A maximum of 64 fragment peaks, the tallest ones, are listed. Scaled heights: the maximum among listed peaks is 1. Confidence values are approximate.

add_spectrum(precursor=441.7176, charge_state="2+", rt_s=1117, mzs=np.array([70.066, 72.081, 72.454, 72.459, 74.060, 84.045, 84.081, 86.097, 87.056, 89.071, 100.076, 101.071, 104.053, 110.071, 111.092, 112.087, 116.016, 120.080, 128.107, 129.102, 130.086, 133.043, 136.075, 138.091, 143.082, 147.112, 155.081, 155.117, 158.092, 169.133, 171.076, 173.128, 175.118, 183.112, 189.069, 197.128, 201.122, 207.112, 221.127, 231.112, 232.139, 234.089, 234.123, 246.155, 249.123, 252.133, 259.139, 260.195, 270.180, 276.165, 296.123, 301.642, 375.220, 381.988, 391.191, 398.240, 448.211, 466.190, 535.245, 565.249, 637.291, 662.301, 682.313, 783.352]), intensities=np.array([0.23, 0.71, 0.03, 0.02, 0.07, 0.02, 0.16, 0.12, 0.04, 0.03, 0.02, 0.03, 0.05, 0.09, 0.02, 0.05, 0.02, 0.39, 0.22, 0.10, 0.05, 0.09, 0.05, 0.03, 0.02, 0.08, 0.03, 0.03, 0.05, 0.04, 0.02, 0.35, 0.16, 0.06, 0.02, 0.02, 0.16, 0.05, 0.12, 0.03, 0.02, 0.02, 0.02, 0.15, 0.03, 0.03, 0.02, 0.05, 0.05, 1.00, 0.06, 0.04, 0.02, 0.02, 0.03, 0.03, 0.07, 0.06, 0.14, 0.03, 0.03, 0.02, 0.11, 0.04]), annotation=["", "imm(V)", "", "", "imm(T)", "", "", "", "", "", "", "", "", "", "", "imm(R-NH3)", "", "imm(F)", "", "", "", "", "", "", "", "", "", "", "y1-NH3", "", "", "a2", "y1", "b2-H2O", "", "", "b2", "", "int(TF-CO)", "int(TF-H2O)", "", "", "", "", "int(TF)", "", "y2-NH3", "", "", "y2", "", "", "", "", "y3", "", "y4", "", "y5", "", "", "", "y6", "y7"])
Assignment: VTFSGN[Deamidated]TR
Probability correct: 99%
Chemical formula: C37H59N11O14; Precursor error: -4.1 ppm; Intensity explained: 60%; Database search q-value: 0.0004; Protein's organism: Nitrospira moscoviensis; Neutral mass: 881.421 Da; Residues the ladder does not order: none

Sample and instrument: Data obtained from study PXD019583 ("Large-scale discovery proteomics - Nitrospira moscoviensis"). Organism(s): Nitrospira moscoviensis. Conditions of this sample: run type: fraction series; strain: M-1; genome: NZ_CP011801.1; material: cells; medium: NOB mineral salts medium with nitrite; setting: membrane bioreactor, steady state; extract: soluble protein fraction, high pH reversed-phase fractionated; fraction: high pH fraction 2. Peptides were produced with trypsin as the protease. The mass spectrometer was Q Exactive.